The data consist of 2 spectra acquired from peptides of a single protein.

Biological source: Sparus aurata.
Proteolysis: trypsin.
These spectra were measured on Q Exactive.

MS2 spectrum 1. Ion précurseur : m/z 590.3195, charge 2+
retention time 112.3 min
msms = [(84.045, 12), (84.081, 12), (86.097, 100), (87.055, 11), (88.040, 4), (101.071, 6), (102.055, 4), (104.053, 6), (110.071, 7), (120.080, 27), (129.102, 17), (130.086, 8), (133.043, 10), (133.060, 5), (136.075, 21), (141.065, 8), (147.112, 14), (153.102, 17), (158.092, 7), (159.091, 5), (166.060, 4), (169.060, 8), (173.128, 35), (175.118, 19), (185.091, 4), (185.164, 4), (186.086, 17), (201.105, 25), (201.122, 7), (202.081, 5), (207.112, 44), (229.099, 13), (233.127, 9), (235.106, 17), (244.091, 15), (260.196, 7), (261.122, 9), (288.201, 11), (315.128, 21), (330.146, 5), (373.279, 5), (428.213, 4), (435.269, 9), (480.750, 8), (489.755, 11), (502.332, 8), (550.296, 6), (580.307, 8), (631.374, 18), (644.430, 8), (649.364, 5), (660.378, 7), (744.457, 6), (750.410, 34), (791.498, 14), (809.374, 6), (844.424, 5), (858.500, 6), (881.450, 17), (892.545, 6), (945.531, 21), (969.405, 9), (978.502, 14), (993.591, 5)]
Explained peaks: E-H2O immonium at 84.045 | L/I immonium at 86.097 | N immonium at 87.055 | E immonium at 102.055 | F immonium at 120.080 | y1-NH3 at 158.092 | y1 at 175.118 | a2 at 207.112 | b2 at 235.106 | y2 at 288.201 | y4 at 502.332 | y5 at 631.374 | y6 at 744.457 | y7 at 858.500 | y8 at 945.531
Ranking:
1. SFSNIETLLR	confident
Probably mixed in: ANTTFSLALLK, charge 2, m/z 589.84; its peaks: y1 at 147.112 | b2 at 186.086 | y2 at 260.196 | y3 at 373.279 | y6 at 644.430 | y7 at 791.498 | y8 at 892.545 | y9 at 993.591

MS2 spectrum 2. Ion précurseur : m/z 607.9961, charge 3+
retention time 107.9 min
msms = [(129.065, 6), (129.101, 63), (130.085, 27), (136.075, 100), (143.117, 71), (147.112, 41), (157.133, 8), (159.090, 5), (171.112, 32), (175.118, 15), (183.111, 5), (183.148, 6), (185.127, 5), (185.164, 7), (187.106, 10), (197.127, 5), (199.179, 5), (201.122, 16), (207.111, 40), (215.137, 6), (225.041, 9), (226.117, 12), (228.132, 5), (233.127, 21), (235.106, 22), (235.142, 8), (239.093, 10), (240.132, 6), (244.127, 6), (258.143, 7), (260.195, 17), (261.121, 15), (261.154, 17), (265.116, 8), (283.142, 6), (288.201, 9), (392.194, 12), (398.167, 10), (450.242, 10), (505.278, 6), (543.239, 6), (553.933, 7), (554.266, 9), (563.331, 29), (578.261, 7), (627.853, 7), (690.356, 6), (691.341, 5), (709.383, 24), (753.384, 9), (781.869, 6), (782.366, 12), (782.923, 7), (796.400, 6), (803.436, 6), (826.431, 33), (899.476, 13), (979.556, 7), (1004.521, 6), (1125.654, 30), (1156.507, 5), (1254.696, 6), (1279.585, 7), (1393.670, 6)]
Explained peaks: y1-H2O at 129.101 | y1-NH3 at 130.085 | Y immonium at 136.075 | a2 at 143.117 | y1 at 147.112 | b2 at 171.112 | VS internal at 187.106 | SF-CO internal at 207.111 | PQ internal at 226.117 | SF internal at 235.106 | b3-H2O at 240.132 | b3 at 258.143 | y2 at 260.195 | SFY internal at 398.167 | y9++ at 563.331 | y10++ at 627.853 | y11++ at 709.383 | PQLREE internal at 753.384 | y12++ at 782.923 | y13++ at 826.431 | y9 at 1125.654 | y10 at 1254.696
Ranking:
1. AVSFYEPQLREEILK	confident

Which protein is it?
Uncharacterized LOC115594137 (si:dkey-250d21.1, A0A671VPK0).